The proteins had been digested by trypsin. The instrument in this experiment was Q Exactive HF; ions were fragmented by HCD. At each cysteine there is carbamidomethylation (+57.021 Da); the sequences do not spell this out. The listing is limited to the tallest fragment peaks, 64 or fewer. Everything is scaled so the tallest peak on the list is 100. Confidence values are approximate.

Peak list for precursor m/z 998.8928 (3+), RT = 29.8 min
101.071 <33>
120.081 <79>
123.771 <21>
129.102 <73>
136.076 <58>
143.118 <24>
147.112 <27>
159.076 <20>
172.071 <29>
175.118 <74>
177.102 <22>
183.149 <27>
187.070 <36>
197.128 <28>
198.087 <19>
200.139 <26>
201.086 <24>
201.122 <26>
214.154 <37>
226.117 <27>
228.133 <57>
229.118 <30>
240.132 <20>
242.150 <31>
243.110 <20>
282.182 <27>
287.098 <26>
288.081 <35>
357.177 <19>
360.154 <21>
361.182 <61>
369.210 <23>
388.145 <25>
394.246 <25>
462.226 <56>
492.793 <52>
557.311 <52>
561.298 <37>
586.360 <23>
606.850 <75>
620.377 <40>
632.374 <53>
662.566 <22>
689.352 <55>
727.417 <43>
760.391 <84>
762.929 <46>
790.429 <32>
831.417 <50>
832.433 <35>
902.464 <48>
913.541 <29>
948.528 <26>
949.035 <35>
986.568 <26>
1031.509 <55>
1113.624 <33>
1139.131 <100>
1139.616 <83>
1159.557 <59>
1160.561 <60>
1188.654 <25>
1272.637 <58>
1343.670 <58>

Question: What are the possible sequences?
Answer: VVPPNIPIPALAEVQLALQEAAAQVTGER (0.99)

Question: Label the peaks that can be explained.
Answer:
- 760.391: y7
- 1139.616: y22²⁺
- 175.118: y1
- 361.182: y3
- 1160.561: y11 M+1
- 1159.557: y11
- 1343.670: y13
- 1272.637: y12
- 462.226: y4
- 1031.509: y10
- 689.352: y6
- 632.374: PPNIPI internal
- 831.417: y8
- 902.464: y9
- 620.377: b6
- 561.298: y5
- 101.071: imm(Q)
- 282.182: IPA internal
- 357.177: EVQ internal

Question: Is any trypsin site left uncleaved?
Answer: None present.

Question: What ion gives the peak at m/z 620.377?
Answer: The annotation at m/z 620.377 is b6, which stands for the first 6 residues (VVPPNI), charge 1+.